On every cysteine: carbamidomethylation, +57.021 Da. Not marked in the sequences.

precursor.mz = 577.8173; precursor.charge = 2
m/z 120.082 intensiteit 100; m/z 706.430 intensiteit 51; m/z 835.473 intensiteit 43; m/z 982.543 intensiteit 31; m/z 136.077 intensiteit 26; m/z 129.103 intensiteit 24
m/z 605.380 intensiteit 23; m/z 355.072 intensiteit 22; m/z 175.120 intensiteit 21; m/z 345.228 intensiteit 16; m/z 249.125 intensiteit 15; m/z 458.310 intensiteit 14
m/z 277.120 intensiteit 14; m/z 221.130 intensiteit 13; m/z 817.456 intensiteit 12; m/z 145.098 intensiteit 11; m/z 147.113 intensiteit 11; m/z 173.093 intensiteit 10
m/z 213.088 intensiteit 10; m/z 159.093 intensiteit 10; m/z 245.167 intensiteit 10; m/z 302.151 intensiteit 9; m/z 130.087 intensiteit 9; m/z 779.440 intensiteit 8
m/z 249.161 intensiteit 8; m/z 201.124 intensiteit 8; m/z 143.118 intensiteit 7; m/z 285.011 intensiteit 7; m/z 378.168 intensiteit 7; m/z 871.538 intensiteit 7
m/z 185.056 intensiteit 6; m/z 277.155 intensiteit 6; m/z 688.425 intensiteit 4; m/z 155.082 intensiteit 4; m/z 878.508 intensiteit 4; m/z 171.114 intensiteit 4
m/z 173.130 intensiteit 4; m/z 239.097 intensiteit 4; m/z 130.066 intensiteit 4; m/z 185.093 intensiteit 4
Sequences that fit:
1. ATFETFIGIR [99%]
Error: +6.0 ppm; Observed mass: 1153.620 Da
Explained peaks:
m/z 120.082 intensiteit 100 [imm(F)]; m/z 706.430 intensiteit 51 [y6]; m/z 835.473 intensiteit 43 [y7]; m/z 982.543 intensiteit 31 [y8]; m/z 136.077 intensiteit 26 [?]; m/z 129.103 intensiteit 24 [?]
m/z 605.380 intensiteit 23 [y5]; m/z 355.072 intensiteit 22 [?]; m/z 175.120 intensiteit 21 [y1]; m/z 345.228 intensiteit 16 [y3]; m/z 249.125 intensiteit 15 [internal TF]; m/z 458.310 intensiteit 14 [y4]
m/z 277.120 intensiteit 14 [internal FE]; m/z 221.130 intensiteit 13 [internal TF-28]; m/z 817.456 intensiteit 12 [y7-18]; m/z 145.098 intensiteit 11 [a2]; m/z 147.113 intensiteit 11 [?]; m/z 173.093 intensiteit 10 [b2]
m/z 213.088 intensiteit 10 [?]; m/z 159.093 intensiteit 10 [?]; m/z 245.167 intensiteit 10 [?]; m/z 302.151 intensiteit 9 [b3-18]; m/z 130.087 intensiteit 9 [?]; m/z 779.440 intensiteit 8 [?]
m/z 249.161 intensiteit 8 [?]; m/z 201.124 intensiteit 8 [?]; m/z 143.118 intensiteit 7 [internal IG-28]; m/z 285.011 intensiteit 7 [?]; m/z 378.168 intensiteit 7 [internal TFE]; m/z 871.538 intensiteit 7 [?]
m/z 185.056 intensiteit 6 [?]; m/z 277.155 intensiteit 6 [?]; m/z 688.425 intensiteit 4 [y6-18]; m/z 155.082 intensiteit 4 [b2-18]; m/z 878.508 intensiteit 4 [?]; m/z 171.114 intensiteit 4 [internal IG]
m/z 173.130 intensiteit 4 [?]; m/z 239.097 intensiteit 4 [?]; m/z 130.066 intensiteit 4 [?]; m/z 185.093 intensiteit 4 [?]

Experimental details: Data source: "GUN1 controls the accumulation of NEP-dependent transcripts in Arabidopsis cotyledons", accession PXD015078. The origin of the sample is Arabidopsis thaliana. Sample details: strain: Col-0; genotype: wild type; material: seedlings (cotyledons); treatment: lincomycin; time: 6 days after sowing; extract: soluble protein fraction. Digestion: trypsin. The instrument in this experiment was Q Exactive.